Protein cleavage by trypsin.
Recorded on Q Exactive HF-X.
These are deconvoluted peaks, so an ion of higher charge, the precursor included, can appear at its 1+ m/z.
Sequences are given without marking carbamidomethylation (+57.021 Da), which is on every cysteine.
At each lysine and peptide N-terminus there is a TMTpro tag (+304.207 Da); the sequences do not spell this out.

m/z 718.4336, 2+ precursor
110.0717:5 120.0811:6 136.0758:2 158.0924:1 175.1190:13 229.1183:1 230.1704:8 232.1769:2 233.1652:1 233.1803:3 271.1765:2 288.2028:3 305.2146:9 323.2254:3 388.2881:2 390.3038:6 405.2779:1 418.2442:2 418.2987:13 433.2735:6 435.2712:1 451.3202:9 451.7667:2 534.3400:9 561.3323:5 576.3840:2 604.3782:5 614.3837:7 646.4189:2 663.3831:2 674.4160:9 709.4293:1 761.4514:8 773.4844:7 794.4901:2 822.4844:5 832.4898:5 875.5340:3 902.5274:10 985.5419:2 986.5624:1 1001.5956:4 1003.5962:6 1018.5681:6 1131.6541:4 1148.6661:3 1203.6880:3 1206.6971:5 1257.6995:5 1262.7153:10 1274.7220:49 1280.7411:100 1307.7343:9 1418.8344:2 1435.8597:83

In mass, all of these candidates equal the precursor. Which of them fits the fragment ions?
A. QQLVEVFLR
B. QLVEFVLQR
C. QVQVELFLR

A. How many b and y ions match? 14 for A, 3 for B and 7 for C.

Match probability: 0.99
Assignments: immonium F at 120.0811; y1-NH3 at 158.0924; y1 at 175.1190; y2-NH3 at 271.1765; y2 at 288.2028; tag ion at 305.2146; a1 at 405.2779; y3-NH3 at 418.2442; b1 at 433.2735; y3 at 435.2712; y4 at 534.3400; b2 at 561.3323; a3 at 646.4189; y5 at 663.3831; b3 at 674.4160; prec-H2O++ at 709.4293; b4 at 773.4844; y7 at 875.5340; b5 at 902.5274; y8-NH3 at 986.5624; b6 at 1001.5956; y8 at 1003.5962; b7 at 1148.6661; prec at 1435.8597